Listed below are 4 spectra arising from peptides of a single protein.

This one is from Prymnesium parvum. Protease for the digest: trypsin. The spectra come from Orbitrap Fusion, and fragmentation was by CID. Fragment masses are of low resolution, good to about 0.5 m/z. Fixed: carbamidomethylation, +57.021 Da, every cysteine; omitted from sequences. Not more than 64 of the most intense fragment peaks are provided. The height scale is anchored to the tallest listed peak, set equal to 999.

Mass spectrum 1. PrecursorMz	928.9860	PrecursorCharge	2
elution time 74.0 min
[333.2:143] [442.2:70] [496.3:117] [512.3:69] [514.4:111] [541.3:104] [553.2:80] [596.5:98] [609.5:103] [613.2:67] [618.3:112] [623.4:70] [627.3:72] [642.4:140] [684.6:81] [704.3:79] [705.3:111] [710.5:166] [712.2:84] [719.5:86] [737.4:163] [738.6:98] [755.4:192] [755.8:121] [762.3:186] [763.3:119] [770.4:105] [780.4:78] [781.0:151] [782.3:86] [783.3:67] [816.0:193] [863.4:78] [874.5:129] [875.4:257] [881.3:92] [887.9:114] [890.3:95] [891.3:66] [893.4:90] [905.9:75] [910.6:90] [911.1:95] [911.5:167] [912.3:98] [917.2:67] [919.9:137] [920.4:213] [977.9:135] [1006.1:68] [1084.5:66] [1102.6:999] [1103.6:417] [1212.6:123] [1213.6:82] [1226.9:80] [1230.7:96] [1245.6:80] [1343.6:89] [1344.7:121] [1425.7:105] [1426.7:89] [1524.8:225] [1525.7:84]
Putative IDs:
- LLTGELQPDKGSGEVWK | very high
Matched peaks:
[333.2:143] [y2] [442.2:70] [n/a] [496.3:117] [b5-H2O] [512.3:69] [n/a] [514.4:111] [b5] [541.3:104] [n/a] [553.2:80] [n/a] [596.5:98] [n/a] [609.5:103] [b6-H2O] [613.2:67] [n/a] [618.3:112] [y5] [623.4:70] [n/a] [627.3:72] [b6] [642.4:140] [n/a] [684.6:81] [n/a] [704.3:79] [n/a] [705.3:111] [y6] [710.5:166] [n/a] [712.2:84] [n/a] [719.5:86] [n/a] [737.4:163] [b7-H2O] [738.6:98] [b7-H2O 13C] [755.4:192] [b7] [755.8:121] [n/a] [762.3:186] [y7] [763.3:119] [y7 13C] [770.4:105] [n/a] [780.4:78] [n/a] [781.0:151] [n/a] [782.3:86] [n/a] [783.3:67] [n/a] [816.0:193] [y15²⁺] [863.4:78] [y16-H2O²⁺] [874.5:129] [n/a] [875.4:257] [n/a] [881.3:92] [n/a] [887.9:114] [n/a] [890.3:95] [y8] [891.3:66] [y8 13C] [893.4:90] [n/a] [905.9:75] [n/a] [910.6:90] [n/a] [911.1:95] [n/a] [911.5:167] [n/a] [912.3:98] [n/a] [917.2:67] [n/a] [919.9:137] [parent-H2O²⁺] [920.4:213] [n/a] [977.9:135] [n/a] [1006.1:68] [n/a] [1084.5:66] [y10-H2O] [1102.6:999] [y10] [1103.6:417] [y10 13C] [1212.6:123] [y11-H2O] [1213.6:82] [y11-H2O 13C] [1226.9:80] [n/a] [1230.7:96] [y11] [1245.6:80] [n/a] [1343.6:89] [y12] [1344.7:121] [n/a] [1425.7:105] [b14] [1426.7:89] [b14 13C] [1524.8:225] [b15] [1525.7:84] [b15 13C]

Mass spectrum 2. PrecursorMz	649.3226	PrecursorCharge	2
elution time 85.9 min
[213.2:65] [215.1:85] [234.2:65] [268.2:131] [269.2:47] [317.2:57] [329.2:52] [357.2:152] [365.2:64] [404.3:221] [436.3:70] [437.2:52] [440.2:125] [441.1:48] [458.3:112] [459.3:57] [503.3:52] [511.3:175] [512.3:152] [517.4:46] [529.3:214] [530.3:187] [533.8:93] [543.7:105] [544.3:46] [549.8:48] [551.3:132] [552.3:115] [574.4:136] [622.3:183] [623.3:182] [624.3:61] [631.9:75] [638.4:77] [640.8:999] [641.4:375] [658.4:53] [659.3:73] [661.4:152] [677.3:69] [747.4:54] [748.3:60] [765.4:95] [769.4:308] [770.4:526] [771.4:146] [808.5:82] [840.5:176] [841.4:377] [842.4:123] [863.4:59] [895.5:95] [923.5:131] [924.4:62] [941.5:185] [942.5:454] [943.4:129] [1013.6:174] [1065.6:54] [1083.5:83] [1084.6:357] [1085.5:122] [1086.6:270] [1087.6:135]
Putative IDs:
- LTAATAFADAMSK | very high
Matched peaks:
[213.2:65] [n/a] [215.1:85] [b2] [234.2:65] [y2] [268.2:131] [b3-H2O] [269.2:47] [n/a] [317.2:57] [n/a] [329.2:52] [a4] [357.2:152] [b4] [365.2:64] [y3] [404.3:221] [n/a] [436.3:70] [y4] [437.2:52] [n/a] [440.2:125] [b5-H2O] [441.1:48] [b5-H2O 13C] [458.3:112] [b5] [459.3:57] [n/a] [503.3:52] [n/a] [511.3:175] [b6-H2O] [512.3:152] [n/a] [517.4:46] [n/a] [529.3:214] [b6] [530.3:187] [n/a] [533.8:93] [n/a] [543.7:105] [n/a] [544.3:46] [n/a] [549.8:48] [n/a] [551.3:132] [y5] [552.3:115] [n/a] [574.4:136] [n/a] [622.3:183] [y6] [623.3:182] [n/a] [624.3:61] [n/a] [631.9:75] [n/a] [638.4:77] [n/a] [640.8:999] [n/a] [641.4:375] [n/a] [658.4:53] [b7-H2O] [659.3:73] [b7-NH3] [661.4:152] [n/a] [677.3:69] [n/a] [747.4:54] [b8] [748.3:60] [n/a] [765.4:95] [n/a] [769.4:308] [y7] [770.4:526] [n/a] [771.4:146] [n/a] [808.5:82] [n/a] [840.5:176] [y8] [841.4:377] [n/a] [842.4:123] [n/a] [863.4:59] [n/a] [895.5:95] [n/a] [923.5:131] [y9-H2O] [924.4:62] [n/a] [941.5:185] [y9] [942.5:454] [n/a] [943.4:129] [n/a] [1013.6:174] [n/a] [1065.6:54] [y11-H2O] [1083.5:83] [y11] [1084.6:357] [n/a] [1085.5:122] [n/a] [1086.6:270] [n/a] [1087.6:135] [n/a]

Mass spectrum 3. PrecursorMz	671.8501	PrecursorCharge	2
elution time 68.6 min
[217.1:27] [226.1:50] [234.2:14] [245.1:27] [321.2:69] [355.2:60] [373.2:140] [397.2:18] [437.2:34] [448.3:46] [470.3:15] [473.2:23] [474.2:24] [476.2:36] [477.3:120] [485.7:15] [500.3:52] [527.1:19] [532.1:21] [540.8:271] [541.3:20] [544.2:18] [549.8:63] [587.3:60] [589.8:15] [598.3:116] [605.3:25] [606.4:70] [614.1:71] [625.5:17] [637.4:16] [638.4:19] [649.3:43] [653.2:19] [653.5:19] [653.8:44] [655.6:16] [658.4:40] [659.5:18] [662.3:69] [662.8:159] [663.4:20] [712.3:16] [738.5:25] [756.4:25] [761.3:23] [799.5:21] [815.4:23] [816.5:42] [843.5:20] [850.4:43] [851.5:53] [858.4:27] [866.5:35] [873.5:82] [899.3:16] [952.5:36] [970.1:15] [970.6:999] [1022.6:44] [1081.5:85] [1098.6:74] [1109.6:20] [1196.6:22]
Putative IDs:
- FPQPGPLEGVSSK | very high
Matched peaks:
[217.1:27] [n/a] [226.1:50] [n/a] [234.2:14] [y2] [245.1:27] [b2] [321.2:69] [y3] [355.2:60] [b3-H2O] [373.2:140] [b3] [397.2:18] [n/a] [437.2:34] [n/a] [448.3:46] [n/a] [470.3:15] [b4] [473.2:23] [n/a] [474.2:24] [n/a] [476.2:36] [n/a] [477.3:120] [y5] [485.7:15] [n/a] [500.3:52] [n/a] [527.1:19] [n/a] [532.1:21] [n/a] [540.8:271] [y11-H2O²⁺] [541.3:20] [n/a] [544.2:18] [n/a] [549.8:63] [y11²⁺] [587.3:60] [n/a] [589.8:15] [n/a] [598.3:116] [y12²⁺] [605.3:25] [n/a] [606.4:70] [n/a] [614.1:71] [n/a] [625.5:17] [n/a] [637.4:16] [n/a] [638.4:19] [n/a] [649.3:43] [n/a] [653.2:19] [n/a] [653.5:19] [n/a] [653.8:44] [n/a] [655.6:16] [n/a] [658.4:40] [n/a] [659.5:18] [n/a] [662.3:69] [n/a] [662.8:159] [parent-H2O²⁺] [663.4:20] [n/a] [712.3:16] [n/a] [738.5:25] [n/a] [756.4:25] [n/a] [761.3:23] [n/a] [799.5:21] [y8-NH3] [815.4:23] [n/a] [816.5:42] [y8] [843.5:20] [n/a] [850.4:43] [n/a] [851.5:53] [n/a] [858.4:27] [n/a] [866.5:35] [b8] [873.5:82] [y9] [899.3:16] [n/a] [952.5:36] [y10-H2O] [970.1:15] [n/a] [970.6:999] [y10] [1022.6:44] [b10] [1081.5:85] [y11-NH3 or a11] [1098.6:74] [y11] [1109.6:20] [b11] [1196.6:22] [b12]

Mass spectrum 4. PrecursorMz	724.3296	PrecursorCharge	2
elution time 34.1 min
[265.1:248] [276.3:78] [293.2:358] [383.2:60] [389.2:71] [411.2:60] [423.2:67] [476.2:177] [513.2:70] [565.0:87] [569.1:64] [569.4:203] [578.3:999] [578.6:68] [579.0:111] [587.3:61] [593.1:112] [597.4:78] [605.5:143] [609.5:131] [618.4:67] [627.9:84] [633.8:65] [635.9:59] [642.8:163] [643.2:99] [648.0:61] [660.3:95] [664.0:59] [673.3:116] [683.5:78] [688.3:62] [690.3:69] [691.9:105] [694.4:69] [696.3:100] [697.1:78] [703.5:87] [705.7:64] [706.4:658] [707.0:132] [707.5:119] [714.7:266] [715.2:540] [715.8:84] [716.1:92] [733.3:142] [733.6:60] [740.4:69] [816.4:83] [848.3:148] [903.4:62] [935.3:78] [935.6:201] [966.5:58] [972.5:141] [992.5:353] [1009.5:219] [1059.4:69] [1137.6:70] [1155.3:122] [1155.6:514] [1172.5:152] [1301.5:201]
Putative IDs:
- YEYGSDKESLEK | very high
Matched peaks:
[265.1:248] [a2] [276.3:78] [y2] [293.2:358] [b2] [383.2:60] [n/a] [389.2:71] [y3] [411.2:60] [n/a] [423.2:67] [n/a] [476.2:177] [y4] [513.2:70] [b4] [565.0:87] [n/a] [569.1:64] [n/a] [569.4:203] [y10-H2O²⁺] [578.3:999] [y10²⁺] [578.6:68] [n/a] [579.0:111] [n/a] [587.3:61] [y5-H2O] [593.1:112] [n/a] [597.4:78] [n/a] [605.5:143] [y5] [609.5:131] [n/a] [618.4:67] [n/a] [627.9:84] [n/a] [633.8:65] [n/a] [635.9:59] [n/a] [642.8:163] [n/a] [643.2:99] [n/a] [648.0:61] [n/a] [660.3:95] [n/a] [664.0:59] [n/a] [673.3:116] [n/a] [683.5:78] [n/a] [688.3:62] [n/a] [690.3:69] [n/a] [691.9:105] [n/a] [694.4:69] [n/a] [696.3:100] [n/a] [697.1:78] [n/a] [703.5:87] [n/a] [705.7:64] [n/a] [706.4:658] [n/a] [707.0:132] [n/a] [707.5:119] [n/a] [714.7:266] [n/a] [715.2:540] [n/a] [715.8:84] [n/a] [716.1:92] [n/a] [733.3:142] [y6] [733.6:60] [n/a] [740.4:69] [n/a] [816.4:83] [n/a] [848.3:148] [y7] [903.4:62] [n/a] [935.3:78] [n/a] [935.6:201] [y8] [966.5:58] [n/a] [972.5:141] [b8] [992.5:353] [y9] [1009.5:219] [n/a] [1059.4:69] [b9] [1137.6:70] [y10-H2O] [1155.3:122] [n/a] [1155.6:514] [y10] [1172.5:152] [b10] [1301.5:201] [b11]

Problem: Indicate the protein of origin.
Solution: ABC transporter domain-containing protein (AB1Y20_005877, A0AB34J0P1).

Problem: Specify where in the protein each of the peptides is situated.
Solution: LTAATAFADAMSK (19-31), FPQPGPLEGVSSK (644-656), LLTGELQPDKGSGEVWK (707-723), YEYGSDKESLEK (756-767).

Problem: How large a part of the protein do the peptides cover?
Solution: 5% (55 of 1047 residues).